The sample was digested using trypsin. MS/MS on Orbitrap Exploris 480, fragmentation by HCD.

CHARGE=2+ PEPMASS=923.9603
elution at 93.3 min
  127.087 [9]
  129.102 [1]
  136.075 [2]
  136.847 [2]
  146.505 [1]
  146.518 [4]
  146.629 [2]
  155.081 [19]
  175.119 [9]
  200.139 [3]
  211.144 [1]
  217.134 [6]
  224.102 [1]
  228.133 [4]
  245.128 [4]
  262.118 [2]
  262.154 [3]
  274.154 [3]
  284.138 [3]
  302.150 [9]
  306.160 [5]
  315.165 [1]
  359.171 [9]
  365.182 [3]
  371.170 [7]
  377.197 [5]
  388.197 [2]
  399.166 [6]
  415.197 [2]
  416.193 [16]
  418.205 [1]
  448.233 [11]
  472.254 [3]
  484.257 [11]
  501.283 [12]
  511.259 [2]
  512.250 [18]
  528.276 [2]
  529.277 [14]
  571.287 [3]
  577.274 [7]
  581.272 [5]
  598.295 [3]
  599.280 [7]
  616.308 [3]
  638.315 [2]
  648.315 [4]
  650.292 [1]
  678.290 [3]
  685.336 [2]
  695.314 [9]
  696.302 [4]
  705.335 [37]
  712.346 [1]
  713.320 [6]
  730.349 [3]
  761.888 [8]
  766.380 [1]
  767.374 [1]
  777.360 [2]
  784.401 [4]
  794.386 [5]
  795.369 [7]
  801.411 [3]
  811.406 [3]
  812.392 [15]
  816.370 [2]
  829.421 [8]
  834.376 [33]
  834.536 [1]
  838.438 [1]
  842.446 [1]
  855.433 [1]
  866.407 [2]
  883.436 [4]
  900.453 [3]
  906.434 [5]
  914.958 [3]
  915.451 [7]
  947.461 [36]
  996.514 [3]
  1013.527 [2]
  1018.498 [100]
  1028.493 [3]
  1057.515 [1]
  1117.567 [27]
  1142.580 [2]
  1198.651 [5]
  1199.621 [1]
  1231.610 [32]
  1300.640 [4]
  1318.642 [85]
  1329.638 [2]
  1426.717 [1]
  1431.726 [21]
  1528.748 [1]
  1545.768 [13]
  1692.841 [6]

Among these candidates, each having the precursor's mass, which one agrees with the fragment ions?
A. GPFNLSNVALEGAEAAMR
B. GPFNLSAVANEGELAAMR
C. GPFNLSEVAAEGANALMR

GPFNLSNVALEGAEAAMR, choice A. Matched b and y ions: 25 for A, 14 for B and 13 for C.

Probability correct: 0.99
Fragment annotation: 127.09 = a2 | 155.08 = b2 | 175.12 = y1 | 200.14 = internal NL-CO | 217.13 = internal PF-CO | 228.13 = internal NL | 245.13 = internal PF | 262.12 = internal FN | 274.15 = a3 | 284.14 = b3-H2O | 302.15 = b3 | 306.16 = y2 | 315.17 = internal NLS | 359.17 = internal PFN | 377.20 = y3 | 388.20 = a4 | 399.17 = b4-NH3 | 416.19 = b4 | 448.23 = y4 | 472.25 = internal PFNL | 501.28 = a5 | 512.25 = b5-NH3 | 529.28 = b5 | 577.27 = y5 | 598.30 = b6-H2O | 599.28 = b6-NH3 | 616.31 = b6 | 648.32 = y6 | 705.34 = y7 | 712.35 = b7-H2O | 713.32 = b7-NH3 | 730.35 = b7 | 811.41 = b8-H2O | 812.39 = b8-NH3 | 816.37 = y8-H2O | 829.42 = b8 | 834.38 = y8 | 883.44 = b9-NH3 | 900.45 = b9 | 914.96 = precursor-H2O++ | 915.45 = precursor-NH3++ | 947.46 = y9 | 996.51 = b10-NH3 | 1018.50 = y10 | 1117.57 = y11 | 1142.58 = b11 | 1231.61 = y12 | 1300.64 = y13-H2O | 1318.64 = y13 | 1431.73 = y14 | 1528.75 = y15-NH3 | 1545.77 = y15 | 1692.84 = y16